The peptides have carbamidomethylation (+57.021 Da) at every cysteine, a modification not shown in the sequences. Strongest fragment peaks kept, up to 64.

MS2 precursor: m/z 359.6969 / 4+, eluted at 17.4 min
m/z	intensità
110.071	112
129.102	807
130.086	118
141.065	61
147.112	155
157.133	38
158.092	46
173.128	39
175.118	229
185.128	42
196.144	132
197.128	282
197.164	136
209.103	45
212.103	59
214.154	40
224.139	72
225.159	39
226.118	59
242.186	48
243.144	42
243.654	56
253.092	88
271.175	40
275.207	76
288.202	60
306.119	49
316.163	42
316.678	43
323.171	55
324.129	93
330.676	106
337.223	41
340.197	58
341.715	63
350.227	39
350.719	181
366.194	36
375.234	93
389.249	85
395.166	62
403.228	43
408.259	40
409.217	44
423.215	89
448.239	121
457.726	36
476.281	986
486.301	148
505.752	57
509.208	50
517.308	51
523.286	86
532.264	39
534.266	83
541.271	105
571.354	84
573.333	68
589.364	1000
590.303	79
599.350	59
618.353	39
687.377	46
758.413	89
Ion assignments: y1 = 147.112; y2 = 275.207; y3 = 389.249; y4 = 486.301; y4^2 = 243.654; y5 = 573.333; y6 = 687.377; y7 = 758.413; y8^2 = 448.239; y9^2 = 505.752; y10^2 = 541.271; y1-H2O = 129.102; y1-NH3 = 130.086; y10-H2O^2 = 532.264; b2-H2O = 224.139; b3-H2O = 337.223; b4-H2O = 408.259; b5-H2O = 523.286; b6-H2O^2 = 330.676; b7-H2O^2 = 366.194; b8-H2O^2 = 423.215; a2 = 214.154; internal ADH = 324.129; internal PNK = 340.197; internal ADHA = 395.166; imm(H) = 110.071
Proposed sequence: QLLADHANSPNKK 99%
Monoisotopic mass: 1434.7579 Da
Matched intensity: 38%
Backbone bonds with an ion: 10 of 12
Protein: Trifunctional enzyme subunit alpha, mitochondrial (HADHA, P40939)
Location: 748-760
Taxon: Homo sapiens

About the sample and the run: The biological source of the sample is Homo sapiens. Recorded for this sample: clinical group: histologically normal; time: adult; material: heart; extract: SDS-PAGE gel protein fractionation; method: gel fractionation, LTQ Orbitrap Elite; fraction: 09. The fragments were produced by HCD.